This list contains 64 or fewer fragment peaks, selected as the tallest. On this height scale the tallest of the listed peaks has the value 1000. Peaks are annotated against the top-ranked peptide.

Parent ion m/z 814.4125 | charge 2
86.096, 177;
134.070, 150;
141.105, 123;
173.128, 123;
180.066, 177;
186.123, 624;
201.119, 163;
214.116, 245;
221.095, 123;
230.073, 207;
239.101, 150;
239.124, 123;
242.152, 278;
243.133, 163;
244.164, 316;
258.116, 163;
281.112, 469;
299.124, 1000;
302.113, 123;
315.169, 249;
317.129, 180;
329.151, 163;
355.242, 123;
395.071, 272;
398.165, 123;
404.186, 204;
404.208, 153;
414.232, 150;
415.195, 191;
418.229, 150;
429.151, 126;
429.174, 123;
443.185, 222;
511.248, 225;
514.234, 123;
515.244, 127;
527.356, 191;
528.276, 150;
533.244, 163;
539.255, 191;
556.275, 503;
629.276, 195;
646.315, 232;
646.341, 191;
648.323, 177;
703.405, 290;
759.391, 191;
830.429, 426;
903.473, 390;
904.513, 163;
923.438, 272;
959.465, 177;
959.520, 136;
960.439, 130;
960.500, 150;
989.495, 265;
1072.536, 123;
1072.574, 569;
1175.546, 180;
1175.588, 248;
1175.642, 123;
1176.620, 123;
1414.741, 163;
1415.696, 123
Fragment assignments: y2 +PK 244.164; y4 +EC[+57.0215] 533.244; y5 +L 646.315; y7 +AL 830.429; y9 +LE 1072.574; y12 +DNL 1414.741; b2 +[+57.0215]-GV 214.116; b3 +D 329.151; b4 +N 443.185; b5 +L 556.275; y9-NH3++ 528.276; b5-NH3 539.255; a2 186.123; a4 415.195; immonium L/I 86.096
Matches:
- [+57.0215]-GVDNLLEALLEC[+57.0215]PK | likely, 70%
Observed mass: 1626.810 Da

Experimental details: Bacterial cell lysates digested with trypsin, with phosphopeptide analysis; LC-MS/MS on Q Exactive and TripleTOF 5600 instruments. Digested with trypsin.